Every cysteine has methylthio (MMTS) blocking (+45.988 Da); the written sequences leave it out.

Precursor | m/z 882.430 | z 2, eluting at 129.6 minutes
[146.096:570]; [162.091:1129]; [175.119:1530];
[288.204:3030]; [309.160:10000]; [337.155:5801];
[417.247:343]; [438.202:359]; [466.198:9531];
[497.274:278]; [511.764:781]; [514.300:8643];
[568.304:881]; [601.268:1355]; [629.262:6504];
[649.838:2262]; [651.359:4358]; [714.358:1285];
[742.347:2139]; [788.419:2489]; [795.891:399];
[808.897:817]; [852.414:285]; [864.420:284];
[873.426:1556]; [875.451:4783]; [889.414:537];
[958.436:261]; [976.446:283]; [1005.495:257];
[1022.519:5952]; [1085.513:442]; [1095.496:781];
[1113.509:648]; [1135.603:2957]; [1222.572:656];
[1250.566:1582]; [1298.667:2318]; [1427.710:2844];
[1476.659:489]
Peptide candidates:
  [+26.0157]-FYEYLFSHHPELR (confidence 0.90)
PTMs: an acetaldehyde adduct on the N-terminus
Theoretical neutral mass: 1762.8467 Da
Bond coverage: 12 of 12
Neutral mass: 1762.845 Da
Ions assigned:
[146.096:570] [a(1)]; [162.091:1129] [n/a]; [175.119:1530] [y(1)];
[288.204:3030] [y(2)]; [309.160:10000] [a(2)]; [337.155:5801] [b(2)];
[417.247:343] [y(3)]; [438.202:359] [a(3)]; [466.198:9531] [b(3)];
[497.274:278] [y(4)-NH3]; [511.764:781] [y(8)^2]; [514.300:8643] [y(4)];
[568.304:881] [y(9)^2]; [601.268:1355] [a(4)]; [629.262:6504] [b(4)];
[649.838:2262] [y(10)^2]; [651.359:4358] [y(5)]; [714.358:1285] [y(11)^2];
[742.347:2139] [b(5)]; [788.419:2489] [y(6)]; [795.891:399] [y(12)^2];
[808.897:817] [n/a]; [852.414:285] [n/a]; [864.420:284] [n/a];
[873.426:1556] [parent-H2O^2]; [875.451:4783] [y(7)]; [889.414:537] [b(6)];
[958.436:261] [b(7)-H2O]; [976.446:283] [b(7)]; [1005.495:257] [y(8)-NH3];
[1022.519:5952] [y(8)]; [1085.513:442] [a(8)]; [1095.496:781] [b(8)-H2O];
[1113.509:648] [b(8)]; [1135.603:2957] [y(9)]; [1222.572:656] [a(9)];
[1250.566:1582] [b(9)]; [1298.667:2318] [y(10)]; [1427.710:2844] [y(11)];
[1476.659:489] [b(11)]

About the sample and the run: organism=Heligmosomoides polygyrus bakeri. Recorded for this sample: material: excretory-secretory products; time: L4 stage (6 days post infection). The peptides result from digestion with trypsin. Instrument for these spectra: LTQ Orbitrap Elite.